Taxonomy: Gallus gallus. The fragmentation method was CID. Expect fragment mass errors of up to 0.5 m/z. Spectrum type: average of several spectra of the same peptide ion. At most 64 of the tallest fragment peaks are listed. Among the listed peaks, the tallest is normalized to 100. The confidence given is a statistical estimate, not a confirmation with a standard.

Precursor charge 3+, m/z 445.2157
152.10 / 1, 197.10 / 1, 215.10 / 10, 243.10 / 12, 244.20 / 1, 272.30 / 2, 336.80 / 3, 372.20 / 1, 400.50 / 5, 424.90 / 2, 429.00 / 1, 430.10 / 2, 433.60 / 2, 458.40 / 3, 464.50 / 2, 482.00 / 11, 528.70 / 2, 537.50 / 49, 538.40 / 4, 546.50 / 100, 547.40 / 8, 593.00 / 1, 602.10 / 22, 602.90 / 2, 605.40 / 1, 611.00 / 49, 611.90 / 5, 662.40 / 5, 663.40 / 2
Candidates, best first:
1. LEEYHGFWPR, secure, 99%
Explained intensity: 88% | Backbone bonds with an ion: 6 of 9 | Order not fixed by the main ion series: G6-F7, W8-R10
What each peak is: 215.10 -> a2, 243.10 -> b2, 336.80 -> b5 2+, 400.50 -> y6 2+, 458.40 -> y3, 482.00 -> y7 2+, 537.50 -> y8-H2O 2+, 546.50 -> y8 2+, 602.10 -> y9-H2O 2+, 611.00 -> y9 2+, 662.40 -> y5, 663.40 -> y5 13C